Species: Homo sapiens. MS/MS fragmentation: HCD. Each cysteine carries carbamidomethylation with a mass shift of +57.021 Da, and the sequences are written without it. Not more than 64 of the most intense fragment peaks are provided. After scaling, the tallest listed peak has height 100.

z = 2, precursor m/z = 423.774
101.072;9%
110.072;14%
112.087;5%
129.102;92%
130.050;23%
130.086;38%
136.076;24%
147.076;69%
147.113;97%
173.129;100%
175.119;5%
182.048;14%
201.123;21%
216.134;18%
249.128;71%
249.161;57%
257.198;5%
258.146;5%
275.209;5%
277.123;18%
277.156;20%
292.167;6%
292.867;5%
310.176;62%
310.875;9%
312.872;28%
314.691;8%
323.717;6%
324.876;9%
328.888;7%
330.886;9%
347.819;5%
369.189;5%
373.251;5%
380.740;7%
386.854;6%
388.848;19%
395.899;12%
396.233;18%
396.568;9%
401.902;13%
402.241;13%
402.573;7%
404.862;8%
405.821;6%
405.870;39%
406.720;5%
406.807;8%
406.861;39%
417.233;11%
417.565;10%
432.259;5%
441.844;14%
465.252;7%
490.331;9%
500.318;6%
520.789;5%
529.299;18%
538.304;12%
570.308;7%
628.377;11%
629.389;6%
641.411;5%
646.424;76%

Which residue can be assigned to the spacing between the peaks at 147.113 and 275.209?
Measured gap 128.096 versus residue mass 128.095: a match to lysine (K).

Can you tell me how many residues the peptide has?
A total of 8 residues.

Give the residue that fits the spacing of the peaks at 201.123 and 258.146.
gap=57.023; residue=glycine (G); residue mass=57.021

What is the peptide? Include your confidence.
TVGVSKKK - 99%

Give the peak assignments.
[(147.113, "y1"), (275.209, "y2"), (490.331, "y4"), (646.424, "y6"), (323.717, "y6²⁺"), (373.251, "y7²⁺"), (201.123, "b2"), (258.146, "b3"), (129.102, "y1-H2O"), (130.086, "y1-NH3"), (257.198, "y2-H2O"), (629.389, "y6-NH3"), (173.129, "a2")]

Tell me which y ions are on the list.
y1, y2, y4, y6 and y7.

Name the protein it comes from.
Small ribosomal subunit protein uS13 (RPS18, P62269), residues 145 to 152.